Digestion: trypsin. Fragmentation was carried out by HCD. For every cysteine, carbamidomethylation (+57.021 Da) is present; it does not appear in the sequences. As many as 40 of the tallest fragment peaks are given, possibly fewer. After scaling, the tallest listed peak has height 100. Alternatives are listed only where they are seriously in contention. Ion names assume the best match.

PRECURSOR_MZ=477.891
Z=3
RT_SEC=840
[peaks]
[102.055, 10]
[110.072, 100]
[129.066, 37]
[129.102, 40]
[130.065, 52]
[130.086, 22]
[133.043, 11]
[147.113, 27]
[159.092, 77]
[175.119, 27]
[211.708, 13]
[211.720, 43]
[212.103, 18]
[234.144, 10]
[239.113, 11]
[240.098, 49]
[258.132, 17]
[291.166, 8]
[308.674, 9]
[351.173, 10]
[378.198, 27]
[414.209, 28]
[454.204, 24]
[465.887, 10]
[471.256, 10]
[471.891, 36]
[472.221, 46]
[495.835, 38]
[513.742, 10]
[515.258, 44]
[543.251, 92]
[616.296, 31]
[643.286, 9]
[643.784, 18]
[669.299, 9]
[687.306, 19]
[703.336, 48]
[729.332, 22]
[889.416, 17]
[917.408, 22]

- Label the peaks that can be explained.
  147.113,y1 +K
234.144,y2 +S
291.166,y3 +G
378.198,y4 +S
515.258,y5 +H
258.132,y5^2+
703.336,y7 +ST
889.416,y8 +W
414.209,b3 +RQE
543.251,b4 +E
729.332,b5 +W
917.408,b7 +ST
643.286,b11^2+
129.102,y1-H2O
130.086,y1-NH3
471.891,parent-H2O^3+
239.113,int. TH
102.055,immonium E
110.072,immonium H
159.092,immonium W
472.221,parent-H2O^3+ M+1

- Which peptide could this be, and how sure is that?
  1. RQEEWSTHSGSK	0.99

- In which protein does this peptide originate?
  GRB2-associated-binding protein 3 (GAB3, Q8WWW8), residues 321 to 332.